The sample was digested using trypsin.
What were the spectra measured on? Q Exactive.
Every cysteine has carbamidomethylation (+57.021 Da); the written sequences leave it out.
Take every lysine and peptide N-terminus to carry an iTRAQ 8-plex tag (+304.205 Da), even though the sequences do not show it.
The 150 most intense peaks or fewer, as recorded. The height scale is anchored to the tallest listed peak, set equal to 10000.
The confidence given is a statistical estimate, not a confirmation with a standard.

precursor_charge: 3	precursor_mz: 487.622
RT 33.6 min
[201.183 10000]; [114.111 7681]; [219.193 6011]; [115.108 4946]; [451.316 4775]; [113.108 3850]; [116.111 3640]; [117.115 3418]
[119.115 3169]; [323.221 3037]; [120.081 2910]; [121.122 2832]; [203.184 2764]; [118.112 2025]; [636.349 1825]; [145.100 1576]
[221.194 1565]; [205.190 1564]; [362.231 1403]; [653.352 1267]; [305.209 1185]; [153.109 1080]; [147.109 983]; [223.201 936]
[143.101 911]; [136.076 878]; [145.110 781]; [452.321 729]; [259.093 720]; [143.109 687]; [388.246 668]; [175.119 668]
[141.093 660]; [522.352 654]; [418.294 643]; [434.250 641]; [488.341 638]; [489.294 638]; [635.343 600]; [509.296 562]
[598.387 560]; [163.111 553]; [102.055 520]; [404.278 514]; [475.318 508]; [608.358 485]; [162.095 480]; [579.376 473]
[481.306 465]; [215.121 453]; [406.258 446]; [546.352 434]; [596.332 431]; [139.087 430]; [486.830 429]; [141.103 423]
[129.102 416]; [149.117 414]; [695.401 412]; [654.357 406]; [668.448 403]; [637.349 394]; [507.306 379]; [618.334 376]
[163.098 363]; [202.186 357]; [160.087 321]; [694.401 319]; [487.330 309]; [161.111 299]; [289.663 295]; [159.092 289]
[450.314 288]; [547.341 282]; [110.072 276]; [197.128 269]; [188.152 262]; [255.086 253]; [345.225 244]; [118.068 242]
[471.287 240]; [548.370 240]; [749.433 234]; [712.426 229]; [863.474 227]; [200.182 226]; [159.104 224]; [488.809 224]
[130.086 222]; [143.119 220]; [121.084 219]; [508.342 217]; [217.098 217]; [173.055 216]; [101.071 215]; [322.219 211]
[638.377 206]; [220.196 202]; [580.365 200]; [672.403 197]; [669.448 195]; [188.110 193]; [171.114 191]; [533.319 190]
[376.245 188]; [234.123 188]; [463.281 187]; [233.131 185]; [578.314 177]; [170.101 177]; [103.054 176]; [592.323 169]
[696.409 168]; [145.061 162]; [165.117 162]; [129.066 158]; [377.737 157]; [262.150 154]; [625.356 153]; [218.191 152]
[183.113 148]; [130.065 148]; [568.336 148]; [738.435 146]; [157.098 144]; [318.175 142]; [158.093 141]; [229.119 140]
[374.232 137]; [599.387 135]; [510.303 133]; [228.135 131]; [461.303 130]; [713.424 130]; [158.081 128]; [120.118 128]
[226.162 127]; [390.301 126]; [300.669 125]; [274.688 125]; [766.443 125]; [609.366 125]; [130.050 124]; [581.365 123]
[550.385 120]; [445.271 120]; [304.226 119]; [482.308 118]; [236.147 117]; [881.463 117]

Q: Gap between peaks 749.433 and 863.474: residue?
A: Subtraction gives 114.041, which matches the residue mass of asparagine (N) (114.043).

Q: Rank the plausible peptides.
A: TTEINFK, 98%

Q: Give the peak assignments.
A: 451.32 y1, 226.16 y1++, 598.39 y2, 712.43 y3, 406.26 b1, 507.31 b2, 636.35 b3, 749.43 b4, 863.47 b5, 695.40 y3-NH3, 489.29 b2-H2O, 618.33 b3-H2O, 608.36 a3, 102.06 imm. E, 305.21 intact tag, 113.11 reporter ion, 114.11 reporter ion, 115.11 reporter ion, 116.11 reporter ion, 117.12 reporter ion, 118.11 reporter ion, 119.12 reporter ion, 120.12 reporter ion, 121.12 reporter ion, 452.32 y1 13C, 599.39 y2 13C, 609.37 a3 13C, 637.35 b3 13C, 696.41 y3-NH3 13C, 713.42 y3 13C
Apparently also in the isolation window: GFSGLDGAK [z=3] - 509.30 b2, 522.35 y2, 579.38 y3, 596.33 b3, 653.35 b4, 694.40 y4, 881.46 b6